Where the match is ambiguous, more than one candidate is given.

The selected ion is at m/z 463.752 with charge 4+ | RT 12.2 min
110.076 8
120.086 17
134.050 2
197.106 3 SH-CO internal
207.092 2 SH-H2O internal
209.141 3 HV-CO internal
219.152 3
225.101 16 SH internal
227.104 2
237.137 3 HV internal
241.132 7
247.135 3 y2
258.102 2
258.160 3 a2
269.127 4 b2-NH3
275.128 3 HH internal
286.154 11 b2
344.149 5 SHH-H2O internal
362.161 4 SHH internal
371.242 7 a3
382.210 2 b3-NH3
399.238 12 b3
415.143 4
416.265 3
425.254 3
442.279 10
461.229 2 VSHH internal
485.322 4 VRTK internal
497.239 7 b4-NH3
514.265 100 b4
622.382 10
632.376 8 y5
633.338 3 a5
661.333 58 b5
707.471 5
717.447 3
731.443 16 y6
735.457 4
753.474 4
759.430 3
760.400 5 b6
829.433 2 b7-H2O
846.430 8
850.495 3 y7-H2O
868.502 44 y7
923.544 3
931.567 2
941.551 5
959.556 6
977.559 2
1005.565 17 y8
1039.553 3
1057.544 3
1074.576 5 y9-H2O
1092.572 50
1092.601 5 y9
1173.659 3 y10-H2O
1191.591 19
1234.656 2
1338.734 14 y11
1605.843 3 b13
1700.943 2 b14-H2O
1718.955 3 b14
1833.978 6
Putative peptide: RELDFVSHHVRTKLD, 99%
Modifications: none
Elemental formula: C81H130N26O24
Theoretical neutral mass: 1850.9751 Da
Backbone bonds with an ion: 11 of 14
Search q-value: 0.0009
Observed mass: 1850.979 Da
Residues the ladder does not order: R1-E2, R11-K13

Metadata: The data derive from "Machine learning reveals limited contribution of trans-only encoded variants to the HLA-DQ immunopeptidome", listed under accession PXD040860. Taxonomy: Homo sapiens. Sample conditions: run type: fraction series; strain: IHW09100; material: HLA-homozygous B lymphoblastoid cells; medium: RPMI with 15% fetal bovine serum and sodium pyruvate; extract: HLA-DQ-bound peptides (SPVL3 antibody affinity eluate); fraction: RP-HPLC fraction 19. The peptides went into the measurement without being digested by a protease. What were the spectra measured on? TripleTOF 5600.